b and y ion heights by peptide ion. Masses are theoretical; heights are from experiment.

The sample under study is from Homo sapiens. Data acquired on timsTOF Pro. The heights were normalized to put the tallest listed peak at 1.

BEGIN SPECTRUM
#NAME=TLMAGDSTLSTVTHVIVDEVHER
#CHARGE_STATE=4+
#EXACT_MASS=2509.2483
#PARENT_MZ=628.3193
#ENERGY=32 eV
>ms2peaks
215.139|0.679 b2,
304.162|0.655 y2,
335.169|0.929 y5 2+,
346.180|0.476 b3,
417.217|0.417 b4,
441.220|0.583 y3,
474.238|0.488 b5,
498.759|0.464 y8 2+,
540.289|0.357 y4,
548.293|0.774 y9 2+,
589.265|0.262 b6,
616.823|0.631 y10 2+,
667.347|0.702 y11 2+,
669.331|0.952 y5,
676.297|0.262 b7,
708.345|0.119 b14 2+,
716.881|0.595 y12 2+,
767.405|0.548 y13 2+,
784.358|0.774 y6,
810.921|1.000 y14 2+,
867.463|0.786 y15 2+,
883.427|0.250 y7,
917.987|0.357 y16 2+,
961.503|0.310 y17 2+,
996.511|0.679 y8,
1047.527|0.322 y19 2+,
1083.045|0.357 y20 2+,
1095.579|0.119 y9,
1232.638|0.143 y10,
1333.686|0.310 y11,
1533.802|0.119 y13
END SPECTRUM

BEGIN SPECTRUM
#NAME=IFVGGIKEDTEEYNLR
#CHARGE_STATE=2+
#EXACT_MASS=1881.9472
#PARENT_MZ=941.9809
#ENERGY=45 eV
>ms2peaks
261.160|0.833 b2,
288.203|0.110 y2,
360.228|0.281 b3,
402.246|0.376 y3,
417.250|0.449 b4,
474.271|0.958 b5,
565.309|0.639 y4,
587.355|1.000 b6,
694.352|0.905 y5,
715.450|0.392 b7,
823.394|0.494 y6,
844.493|0.228 b8,
924.442|0.612 y7,
959.520|0.289 b9,
1039.469|0.494 y8,
1060.567|0.087 b10,
1168.512|0.673 y9,
1189.610|0.141 b11,
1296.607|0.422 y10,
1318.652|0.084 b12,
1409.691|0.285 y11,
1466.712|0.038 y12,
1481.716|0.091 b13,
1523.734|0.046 y13,
1595.759|0.076 b14,
1622.802|0.209 y14
END SPECTRUM

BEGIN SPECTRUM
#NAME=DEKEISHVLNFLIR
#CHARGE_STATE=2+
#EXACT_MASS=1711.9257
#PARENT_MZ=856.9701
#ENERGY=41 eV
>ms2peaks
288.203|0.500 y2,
373.172|0.564 b3,
502.214|0.820 b4,
615.298|0.795 b5,
662.398|0.269 y5,
775.482|0.654 y6,
839.389|0.333 b7,
874.551|0.487 y7,
938.458|0.295 b8,
1011.610|1.000 y8,
1051.542|0.808 b9,
1098.642|0.769 y9,
1211.726|0.282 y10
END SPECTRUM

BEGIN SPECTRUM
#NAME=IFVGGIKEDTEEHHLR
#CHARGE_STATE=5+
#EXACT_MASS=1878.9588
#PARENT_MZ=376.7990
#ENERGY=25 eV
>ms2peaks
213.135|0.788 y3 2+,
261.160|0.817 b2,
288.203|0.972 y2,
425.262|0.774 y3,
461.230|0.408 y7 2+,
518.744|0.324 y8 2+,
562.321|1.000 y4,
583.265|0.338 y9 2+,
647.313|0.845 y10 2+,
691.363|0.155 y5,
820.406|0.662 y6,
921.454|0.296 y7,
1036.481|0.746 y8,
1165.523|0.394 y9
END SPECTRUM

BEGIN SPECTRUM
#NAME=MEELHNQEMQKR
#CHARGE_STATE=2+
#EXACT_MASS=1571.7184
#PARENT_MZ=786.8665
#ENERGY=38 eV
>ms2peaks
261.090|0.377 b2,
390.133|0.642 b3,
562.313|0.321 y4,
640.276|1.000 b5,
691.356|0.274 y5,
933.457|0.377 y7,
1070.516|0.481 y8,
1312.643|0.226 y10
END SPECTRUM

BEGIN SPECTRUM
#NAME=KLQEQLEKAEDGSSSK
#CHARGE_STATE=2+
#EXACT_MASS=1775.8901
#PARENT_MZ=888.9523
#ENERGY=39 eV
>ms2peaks
321.177|1.000 y3,
580.257|0.394 y6,
709.300|0.885 y7,
869.473|0.590 b7,
997.568|0.541 b8,
1312.674|0.344 b11
END SPECTRUM

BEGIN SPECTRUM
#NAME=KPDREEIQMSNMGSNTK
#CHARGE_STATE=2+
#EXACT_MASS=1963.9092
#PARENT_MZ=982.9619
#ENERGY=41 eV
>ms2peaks
341.182|0.532 b3,
362.203|0.724 y3,
449.235|0.447 y4,
637.297|0.915 y6,
755.368|0.596 b6,
868.452|0.213 b7,
969.413|1.000 y9,
1097.471|0.447 y10
END SPECTRUM

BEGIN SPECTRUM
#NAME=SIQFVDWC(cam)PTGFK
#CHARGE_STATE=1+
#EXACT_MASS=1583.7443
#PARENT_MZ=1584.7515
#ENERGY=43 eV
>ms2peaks
329.182|0.631 b3,
476.250|0.354 b4,
549.303|1.000 y5,
575.319|0.154 b5,
690.346|0.938 b6,
709.334|0.908 y6,
876.425|0.200 b7,
895.413|0.154 y7,
1010.440|0.154 y8,
1036.456|0.415 b8,
1234.556|0.200 b10,
1256.577|0.569 y10,
1384.635|0.738 y11
END SPECTRUM

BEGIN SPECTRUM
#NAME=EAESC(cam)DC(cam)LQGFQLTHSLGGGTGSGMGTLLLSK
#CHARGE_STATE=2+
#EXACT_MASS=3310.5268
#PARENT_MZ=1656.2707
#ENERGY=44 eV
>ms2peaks
460.313|1.000 y4,
674.445|0.137 y6,
731.466|0.288 y7,
862.507|0.644 y8,
1093.392|0.315 b9,
1538.625|0.151 b13
END SPECTRUM

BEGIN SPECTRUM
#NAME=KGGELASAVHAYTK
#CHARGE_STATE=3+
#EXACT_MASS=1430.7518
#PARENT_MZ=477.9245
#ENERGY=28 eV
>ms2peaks
243.140|0.707 b5 2+,
248.160|0.150 y2,
359.698|0.393 y6 2+,
372.188|0.379 b4,
411.224|0.322 y3,
474.251|0.443 y9 2+,
475.756|0.357 b10 2+,
482.261|1.000 y4,
485.272|0.079 b5,
511.275|0.493 b11 2+,
556.309|0.607 b6,
595.314|0.171 y11 2+,
619.320|0.521 y5,
643.330|0.257 b13 2+,
643.341|0.636 b7,
652.336|0.343 y13 2+,
714.378|0.400 b8,
718.388|0.143 y6,
789.425|0.314 y7,
813.446|0.071 b9,
876.457|0.086 y8,
947.495|0.143 y9
END SPECTRUM

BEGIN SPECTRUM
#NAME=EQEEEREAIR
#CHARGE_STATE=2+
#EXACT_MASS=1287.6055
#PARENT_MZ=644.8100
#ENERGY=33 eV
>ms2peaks
288.203|0.269 y2,
359.240|0.519 y3,
488.283|1.000 y4,
645.236|0.789 b5,
1031.512|0.385 y8,
1114.501|0.731 b9
END SPECTRUM

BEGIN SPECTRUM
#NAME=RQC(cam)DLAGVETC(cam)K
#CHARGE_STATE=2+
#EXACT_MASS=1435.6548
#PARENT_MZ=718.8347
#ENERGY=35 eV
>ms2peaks
307.143|0.579 y2,
408.191|0.803 y3,
537.234|0.579 y4,
560.225|1.000 b4,
673.309|0.526 b5,
693.324|0.316 y6,
744.346|0.619 b6,
764.361|0.421 y7,
801.367|0.645 b7,
877.445|0.605 y8,
900.436|0.816 b8,
992.472|0.290 y9,
1029.478|0.619 b9,
1130.526|0.342 b10
END SPECTRUM

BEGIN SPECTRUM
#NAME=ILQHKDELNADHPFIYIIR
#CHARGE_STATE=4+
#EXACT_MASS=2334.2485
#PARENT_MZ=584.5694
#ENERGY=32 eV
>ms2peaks
227.175|0.091 b2,
288.203|0.094 y2,
355.234|0.045 b3,
368.211|0.064 b6 2+,
401.287|0.122 y3,
412.755|0.086 y6 2+,
432.732|0.187 b7 2+,
461.281|0.208 y7 2+,
489.274|0.083 b8 2+,
492.293|0.024 b4,
529.811|0.147 y8 2+,
546.296|0.049 b9 2+,
564.350|0.760 y4,
581.814|0.110 b10 2+,
587.324|0.043 y9 2+,
620.388|0.068 b5,
622.843|0.012 y10 2+,
639.328|0.121 b11 2+,
677.434|0.607 y5,
679.864|0.163 y11 2+,
707.857|0.092 b12 2+,
735.415|0.114 b6,
736.406|0.140 y12 2+,
756.384|0.011 b13 2+,
800.928|0.088 y13 2+,
824.503|0.381 y6,
829.918|0.049 b14 2+,
858.441|0.141 y14 2+,
864.457|0.089 b7,
886.460|0.011 b15 2+,
921.556|1.000 y7,
922.489|0.125 y15 2+,
967.992|0.036 b16 2+,
977.541|0.062 b8,
991.018|0.094 y16 2+,
1024.534|0.037 b17 2+,
1058.615|0.075 y8,
1091.584|0.056 b9,
1162.621|0.037 b10,
1173.641|0.044 y9,
1244.679|0.012 y10,
1277.648|0.026 b11,
1358.722|0.059 y11,
1414.707|0.042 b12
END SPECTRUM